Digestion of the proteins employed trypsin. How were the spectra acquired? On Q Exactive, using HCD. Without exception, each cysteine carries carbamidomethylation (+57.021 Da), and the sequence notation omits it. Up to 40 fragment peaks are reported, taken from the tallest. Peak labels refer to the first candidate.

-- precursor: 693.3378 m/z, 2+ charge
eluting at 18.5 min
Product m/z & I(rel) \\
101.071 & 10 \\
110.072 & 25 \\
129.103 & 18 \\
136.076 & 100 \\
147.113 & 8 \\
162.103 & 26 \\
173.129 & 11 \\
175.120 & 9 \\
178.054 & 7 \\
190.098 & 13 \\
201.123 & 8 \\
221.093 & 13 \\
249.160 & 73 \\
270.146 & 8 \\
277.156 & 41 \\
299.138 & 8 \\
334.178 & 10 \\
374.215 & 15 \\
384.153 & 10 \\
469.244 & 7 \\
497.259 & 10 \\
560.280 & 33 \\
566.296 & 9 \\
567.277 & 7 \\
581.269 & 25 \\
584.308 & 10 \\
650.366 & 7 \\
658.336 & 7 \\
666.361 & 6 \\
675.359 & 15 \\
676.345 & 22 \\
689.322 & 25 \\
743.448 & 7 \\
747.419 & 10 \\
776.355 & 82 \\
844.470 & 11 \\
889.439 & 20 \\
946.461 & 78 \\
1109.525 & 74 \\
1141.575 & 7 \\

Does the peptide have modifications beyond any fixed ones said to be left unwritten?
No reportable modification.

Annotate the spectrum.
immonium Y (136.076) | int(LS-CO) (173.129) | y(1) (175.120) | int(LS) (201.123) | int(YG) (221.093) | a(2) (249.160) | b(2) (277.156) | int(YGL) (334.178) | y(4) (374.215) | int(YYG) (384.153) | y(6) (560.280) | y(7) (689.322) | y(8) (776.355) | y(9) (889.439) | y(10) (946.461) | y(11) (1109.525)

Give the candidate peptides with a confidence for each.
LYYGLSEGEAAGR
Estimated probability: 99%

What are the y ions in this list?
y1, y4, y6, y7, y8, y9, y10 and y11.

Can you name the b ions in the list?
b2.

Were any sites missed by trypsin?
No missed sites.

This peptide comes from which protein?
Vacuolar protein sorting-associated protein 51 homolog (VPS51, Q9UID3), residues 39 to 51.